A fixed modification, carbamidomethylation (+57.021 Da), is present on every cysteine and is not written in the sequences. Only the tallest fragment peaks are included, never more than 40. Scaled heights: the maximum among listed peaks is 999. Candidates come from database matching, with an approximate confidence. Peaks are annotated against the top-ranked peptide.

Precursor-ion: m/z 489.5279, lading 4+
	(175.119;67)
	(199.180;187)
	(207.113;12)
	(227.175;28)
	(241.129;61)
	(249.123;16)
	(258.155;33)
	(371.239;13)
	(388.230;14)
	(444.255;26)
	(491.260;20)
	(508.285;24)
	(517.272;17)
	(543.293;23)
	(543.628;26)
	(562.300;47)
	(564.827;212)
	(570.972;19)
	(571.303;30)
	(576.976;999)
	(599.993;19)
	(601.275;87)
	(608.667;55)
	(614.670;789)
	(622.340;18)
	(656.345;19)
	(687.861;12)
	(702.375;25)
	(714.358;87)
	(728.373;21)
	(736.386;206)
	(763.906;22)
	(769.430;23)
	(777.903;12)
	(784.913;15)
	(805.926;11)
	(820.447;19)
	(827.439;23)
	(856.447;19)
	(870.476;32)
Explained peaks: 175.119: y_1 +R, 388.230: y_3 +NV, 517.272: y_4 +E, 444.255: y_7^2 +TLR, 508.285: y_8^2 +Q, 564.827: y_9^2 +L, 622.340: y_10^2 +D, 687.861: y_11^2 +M, 736.386: y_12^2 +P, 491.260: y_12^3, 543.293: y_13^3 +R, 576.976: y_14^3 +T, 614.670: y_15^3 +I, 227.175: b_2 +II, 827.439: b_7, 656.345: y_5-17, 769.430: y_6-17, 870.476: y_7-17, 805.926: y_13-17^2, 856.447: y_14-17^2, 199.180: a_2, 258.155: int TR, 371.239: int ITR, 543.628: y_13^3 M+1
Sequence: IITRPMDLQTLRENVR 0.99
Modified residues: none | Chemical formula: C83H147N27O25S | Explained intensity: 84% | Order not fixed by the main ion series: T10-R12, N14-V15

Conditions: Taxon: Homo sapiens. Sample details: strain: HEK293T; material: cells. Proteins were digested with trypsin. Which fragmentation method? HCD.